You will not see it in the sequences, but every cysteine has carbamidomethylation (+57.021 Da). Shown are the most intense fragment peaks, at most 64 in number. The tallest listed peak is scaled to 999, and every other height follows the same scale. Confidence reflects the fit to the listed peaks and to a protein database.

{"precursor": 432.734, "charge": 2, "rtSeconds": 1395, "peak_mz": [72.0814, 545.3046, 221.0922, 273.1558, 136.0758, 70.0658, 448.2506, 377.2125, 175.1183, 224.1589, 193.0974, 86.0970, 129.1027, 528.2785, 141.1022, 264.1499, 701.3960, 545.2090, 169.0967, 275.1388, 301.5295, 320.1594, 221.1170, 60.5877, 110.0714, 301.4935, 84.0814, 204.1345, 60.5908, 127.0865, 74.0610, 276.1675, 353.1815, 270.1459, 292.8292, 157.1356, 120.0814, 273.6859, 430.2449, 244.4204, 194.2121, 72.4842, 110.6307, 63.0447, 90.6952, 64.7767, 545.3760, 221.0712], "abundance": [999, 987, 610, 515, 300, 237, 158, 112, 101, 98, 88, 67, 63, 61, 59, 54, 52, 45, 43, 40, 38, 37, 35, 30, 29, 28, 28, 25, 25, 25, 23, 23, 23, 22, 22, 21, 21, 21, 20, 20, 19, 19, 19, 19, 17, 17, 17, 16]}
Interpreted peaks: 175.1183: y1, 276.1675: y2, 377.2125: y3, 448.2506: y4, 545.3046: y5, 273.1558: y5++, 701.3960: y7, 221.0922: b2, 320.1594: b3, 430.2449: y4-H2O, 528.2785: y5-NH3, 264.1499: y5-H2O++, 193.0974: a2, 141.1022: internal PA-CO, 169.0967: internal PA, 270.1459: internal PAT, 70.0658: imm. P, 72.0814: imm. V, 74.0610: imm. T, 136.0758: imm. Y
Assignment: YGVPATTR
Posterior probability: 0.99
Monoisotopic mass: 863.4501 Da | Intensity explained: 84% | Neutral mass: 863.453 Da

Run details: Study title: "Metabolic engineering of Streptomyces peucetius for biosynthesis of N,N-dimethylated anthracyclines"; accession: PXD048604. Source organism: Streptomyces peucetius subsp. caesius. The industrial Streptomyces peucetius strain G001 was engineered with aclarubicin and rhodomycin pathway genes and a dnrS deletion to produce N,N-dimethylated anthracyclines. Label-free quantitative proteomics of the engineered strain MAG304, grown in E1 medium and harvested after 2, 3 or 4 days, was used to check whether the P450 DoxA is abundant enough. The protease used was trypsin. These are HCD spectra acquired on Q Exactive HF.